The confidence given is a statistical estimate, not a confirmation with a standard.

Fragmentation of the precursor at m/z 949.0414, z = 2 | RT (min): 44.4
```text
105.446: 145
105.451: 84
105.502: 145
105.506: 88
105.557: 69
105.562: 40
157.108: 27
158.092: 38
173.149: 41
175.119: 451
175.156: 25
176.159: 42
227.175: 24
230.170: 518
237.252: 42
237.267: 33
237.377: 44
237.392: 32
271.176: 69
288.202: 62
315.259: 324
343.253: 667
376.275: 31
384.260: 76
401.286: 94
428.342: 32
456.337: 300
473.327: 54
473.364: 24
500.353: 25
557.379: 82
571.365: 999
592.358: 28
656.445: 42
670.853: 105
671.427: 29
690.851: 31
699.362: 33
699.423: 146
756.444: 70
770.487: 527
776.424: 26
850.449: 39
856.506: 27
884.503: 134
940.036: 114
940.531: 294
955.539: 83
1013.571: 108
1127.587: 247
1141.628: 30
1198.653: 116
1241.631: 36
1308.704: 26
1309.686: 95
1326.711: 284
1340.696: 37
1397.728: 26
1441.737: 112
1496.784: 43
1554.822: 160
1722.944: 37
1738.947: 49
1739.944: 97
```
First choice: (tmt)-ILDQGQAGDNVGVLLR [99%]
Share of listed intensity explained: 83%; Bonds covered: 14 of 15; Order taken from the database: G8-D9
Ions assigned: 157.108 = y1-18, 158.092 = y1-17, 175.119 = y1, 227.175 = int. LL, 230.170 = cleaved tag, 271.176 = y2-17, 288.202 = y2, 315.259 = a1, 343.253 = b1, 384.260 = y3-17, 401.286 = y3, 428.342 = a2, 456.337 = b2, 500.353 = y4, 557.379 = y5, 571.365 = b3, 656.445 = y6, 671.427 = a4, 699.423 = b4, 756.444 = b5, 770.487 = y7, 856.506 = a6, 884.503 = b6, 940.036 = parent-18^2, 940.531 = parent-17^2, 955.539 = b7, 1013.571 = y10, 1127.587 = b9, 1141.628 = y11, 1198.653 = y12, 1241.631 = b10, 1308.704 = y13-18, 1309.686 = y13-17, 1326.711 = y13, 1340.696 = b11, 1397.728 = b12, 1441.737 = y14, 1496.784 = b13, 1554.822 = y15, 1722.944 = b15

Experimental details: The sample is from Oceanidesulfovibrio marinus. For digestion, trypsin was used. Run on Q Exactive Plus, fragmented with HCD.